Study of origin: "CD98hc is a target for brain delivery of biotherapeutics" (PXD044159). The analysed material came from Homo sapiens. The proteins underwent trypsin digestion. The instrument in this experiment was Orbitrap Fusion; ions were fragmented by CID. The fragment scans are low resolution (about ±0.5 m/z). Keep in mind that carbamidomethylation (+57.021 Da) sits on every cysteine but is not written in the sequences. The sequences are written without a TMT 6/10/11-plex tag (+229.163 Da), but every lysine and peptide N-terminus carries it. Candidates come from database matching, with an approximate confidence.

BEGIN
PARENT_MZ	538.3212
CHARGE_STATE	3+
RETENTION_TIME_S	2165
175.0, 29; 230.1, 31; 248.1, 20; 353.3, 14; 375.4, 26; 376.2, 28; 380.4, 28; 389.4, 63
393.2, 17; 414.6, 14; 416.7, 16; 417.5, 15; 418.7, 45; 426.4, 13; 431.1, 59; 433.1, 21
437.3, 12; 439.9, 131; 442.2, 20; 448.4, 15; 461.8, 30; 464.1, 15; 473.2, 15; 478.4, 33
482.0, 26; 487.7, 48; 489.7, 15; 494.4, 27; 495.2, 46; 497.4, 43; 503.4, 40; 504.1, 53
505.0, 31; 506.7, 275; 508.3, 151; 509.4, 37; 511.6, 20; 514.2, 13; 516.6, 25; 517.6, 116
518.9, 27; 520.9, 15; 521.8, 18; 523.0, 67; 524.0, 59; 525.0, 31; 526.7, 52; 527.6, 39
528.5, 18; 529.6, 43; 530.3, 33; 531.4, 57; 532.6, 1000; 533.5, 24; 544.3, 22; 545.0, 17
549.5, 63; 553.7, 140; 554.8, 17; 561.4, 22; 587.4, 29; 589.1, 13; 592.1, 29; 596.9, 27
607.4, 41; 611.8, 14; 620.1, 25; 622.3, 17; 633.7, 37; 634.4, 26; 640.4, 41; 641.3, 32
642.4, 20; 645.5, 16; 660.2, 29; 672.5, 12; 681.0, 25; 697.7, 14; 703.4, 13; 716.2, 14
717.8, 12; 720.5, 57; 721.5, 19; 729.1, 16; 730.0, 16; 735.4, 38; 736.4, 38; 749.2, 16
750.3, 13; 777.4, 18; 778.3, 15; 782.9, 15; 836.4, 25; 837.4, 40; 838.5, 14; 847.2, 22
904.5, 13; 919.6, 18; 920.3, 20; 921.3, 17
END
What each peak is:
  175.0 y1
  508.3 y4
  607.4 y5
  735.4 y6
  836.4 y7
  442.2 b2
  640.4 b4
  439.9 b6(2+)
  553.7 b8(2+)
  532.6 precursor-H2O(3+)
  509.4 y4 isotope
Sequences that fit: {"LVPTHTQVPVHR": "probable"}
PTMs: only the fixed ones
Chemical formula: C70[13C]4H122N21[15N]O18
Calculated mass: 1611.9412 Da
Explained intensity: 38%
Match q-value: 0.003
Protein: Sorting nexin-18 (SNX18, Q96RF0)
Organism: Homo sapiens
Precursor neutral mass: 1611.942 Da
Order not shown by the fragments: L1-V2, P3-T4, P9-H11